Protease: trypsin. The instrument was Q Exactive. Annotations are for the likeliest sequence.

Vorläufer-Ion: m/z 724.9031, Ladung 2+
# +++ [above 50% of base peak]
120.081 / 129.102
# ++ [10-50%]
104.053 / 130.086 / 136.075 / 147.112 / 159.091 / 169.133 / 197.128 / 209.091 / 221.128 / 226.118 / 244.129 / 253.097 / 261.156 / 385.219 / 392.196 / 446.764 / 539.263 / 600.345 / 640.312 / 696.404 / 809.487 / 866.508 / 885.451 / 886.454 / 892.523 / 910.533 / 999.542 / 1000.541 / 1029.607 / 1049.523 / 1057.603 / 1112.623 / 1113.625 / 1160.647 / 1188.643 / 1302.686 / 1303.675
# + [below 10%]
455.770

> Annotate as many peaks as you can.
120.081 -> imm. F, 129.102 -> y1-H2O, 147.112 -> y1, 1057.603 -> b9, 910.533 -> b8, 1188.643 -> b10, 392.196 -> y3, 892.523 -> b8-H2O, 1160.647 -> a10, 809.487 -> b7, 261.156 -> y2, 130.086 -> y1-NH3, 1029.607 -> a9, 539.263 -> y4, 104.053 -> imm. M, 244.129 -> y2-NH3, 640.312 -> y5, 696.404 -> b6, 1302.686 -> b11, 385.219 -> b3, 446.764 -> b8-H2O^2, 455.770 -> b8^2

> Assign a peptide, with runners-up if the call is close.
LRDTPILTFMNK
Reliability: secure, 98%
Other candidates: nothing close

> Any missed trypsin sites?
No cut occurred after R2, so the count is 1.

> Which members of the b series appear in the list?
b3, b6, b7, b8, b9, b10 and b11.

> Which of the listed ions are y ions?
y1, y2, y3, y4 and y5.

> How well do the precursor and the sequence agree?
m/z (calc) = 724.9001; error = +4.1 ppm.